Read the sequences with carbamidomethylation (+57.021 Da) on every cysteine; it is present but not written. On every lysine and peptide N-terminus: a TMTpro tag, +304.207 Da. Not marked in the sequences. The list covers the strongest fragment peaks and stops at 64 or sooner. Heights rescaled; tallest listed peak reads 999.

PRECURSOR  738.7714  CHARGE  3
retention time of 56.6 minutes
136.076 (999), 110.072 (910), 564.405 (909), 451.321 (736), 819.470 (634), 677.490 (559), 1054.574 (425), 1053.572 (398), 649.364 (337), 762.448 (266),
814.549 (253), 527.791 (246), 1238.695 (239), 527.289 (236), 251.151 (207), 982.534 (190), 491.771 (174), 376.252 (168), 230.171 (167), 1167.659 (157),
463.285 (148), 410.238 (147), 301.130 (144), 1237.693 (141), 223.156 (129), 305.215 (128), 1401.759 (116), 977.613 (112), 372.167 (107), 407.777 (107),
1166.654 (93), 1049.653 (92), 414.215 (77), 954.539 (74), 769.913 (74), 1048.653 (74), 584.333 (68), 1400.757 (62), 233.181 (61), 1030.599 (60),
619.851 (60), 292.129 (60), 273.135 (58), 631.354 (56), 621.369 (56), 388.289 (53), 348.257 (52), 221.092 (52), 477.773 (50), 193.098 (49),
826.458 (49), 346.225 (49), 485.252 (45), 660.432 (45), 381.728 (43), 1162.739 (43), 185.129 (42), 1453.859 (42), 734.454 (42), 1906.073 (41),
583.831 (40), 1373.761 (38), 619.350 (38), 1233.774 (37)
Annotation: y1 +K (451.321); y2 +L (564.405); y3 +L (677.490); y4 +H (814.549); y4++ (407.777); y5 +Y (977.613); y6 +A (1048.653); b1 +A (376.252); b2 +S (463.285); b3 +W (649.364); b4 +I (762.448); b5 +G (819.470); b6 +Y (982.534); b7 +A (1053.572); b8 +I (1166.654); b9 +A (1237.693); b10 +Y (1400.757); b3-H2O (631.354); a1 (348.257); a3 (621.369); a4 (734.454); a6 (954.539); int(AI) (185.129); int(GY-CO) (193.098); int(GY) (221.092); int(HL-CO) (223.156); int(HL) (251.151); int(YH-CO) (273.135); int(GYA) (292.129); int(YH) (301.130); int(AYH) (372.167); int(YHL) (414.215); int(IAYH) (485.252); immonium H (110.072); immonium Y (136.076); cleaved tag (305.215); y6 13C (1049.653); b7 13C (1054.574)
Rank 1: ASWIGYAIAYHLLK 99%
PTMs: only the fixed ones
Elemental formula: C95[13C]14H166N20[15N]4O24
Monoisotopic mass: 2213.2858 Da
Matched intensity: 79%
Cleavages seen: 13 of 13
Protein: N-alpha-acetyltransferase 16, NatA auxiliary subunit (NAA16, Q6N069)
Protein positions: 149-162
Taxon: Homo sapiens
Order not shown by the fragments: none

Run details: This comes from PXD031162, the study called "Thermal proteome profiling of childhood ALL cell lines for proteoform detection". Organism(s): Homo sapiens. The sample: material: cells; health: childhood B cell precursor acute lymphoblastic leukemia; extract: soluble protein after heat treatment; fraction: 56. Digestion enzyme: trypsin. Instrument: Q Exactive HF, HCD.